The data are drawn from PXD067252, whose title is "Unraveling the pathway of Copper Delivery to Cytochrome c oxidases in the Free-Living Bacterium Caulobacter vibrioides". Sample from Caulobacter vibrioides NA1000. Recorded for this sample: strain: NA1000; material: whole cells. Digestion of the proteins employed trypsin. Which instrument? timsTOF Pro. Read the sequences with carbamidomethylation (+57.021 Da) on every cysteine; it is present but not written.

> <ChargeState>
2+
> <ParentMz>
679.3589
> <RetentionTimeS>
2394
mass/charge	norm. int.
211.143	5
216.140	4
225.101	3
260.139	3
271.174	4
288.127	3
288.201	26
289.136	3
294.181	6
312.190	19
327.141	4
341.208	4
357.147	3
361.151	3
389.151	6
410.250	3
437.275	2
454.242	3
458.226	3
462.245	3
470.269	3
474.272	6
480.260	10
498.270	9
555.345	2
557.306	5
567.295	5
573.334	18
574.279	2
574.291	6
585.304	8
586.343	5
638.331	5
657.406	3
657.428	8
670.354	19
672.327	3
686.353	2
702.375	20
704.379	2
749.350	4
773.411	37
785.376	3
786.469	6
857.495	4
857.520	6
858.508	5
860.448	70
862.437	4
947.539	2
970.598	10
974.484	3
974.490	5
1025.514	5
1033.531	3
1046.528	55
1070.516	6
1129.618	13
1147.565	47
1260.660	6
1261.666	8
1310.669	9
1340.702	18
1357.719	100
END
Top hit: PLTWSAEVADLR
Est. probability: 99%
Molecular formula: C61H96N16O19; Monoisotopic mass: 1356.7038 Da; Precursor mass error: -0.4 ppm; Share of listed intensity explained: 59%; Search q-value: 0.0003; Species: Caulobacter vibrioides; Observed mass: 1356.703 Da; Specificity: one end was not made by the enzyme; Residues the ladder does not order: A9-D10, L11-R12
Marked peaks: 211.143 = b2 | 271.174 = y2-NH3 | 288.201 = y2 | 294.181 = b3-H2O | 312.190 = b3 | 474.272 = y4 | 480.260 = b4-H2O | 498.270 = b4 | 557.306 = a5 | 567.295 = b5-H2O | 573.334 = y5 | 574.291 = y10++ | 585.304 = b5 | 638.331 = b6-H2O | 670.354 = p-H2O++ | 702.375 = y6 | 773.411 = y7 | 785.376 = b7 | 860.448 = y8 | 1046.528 = y9 | 1070.516 = b10 | 1147.565 = y10 | 1260.660 = y11 | 1261.666 = y11 13C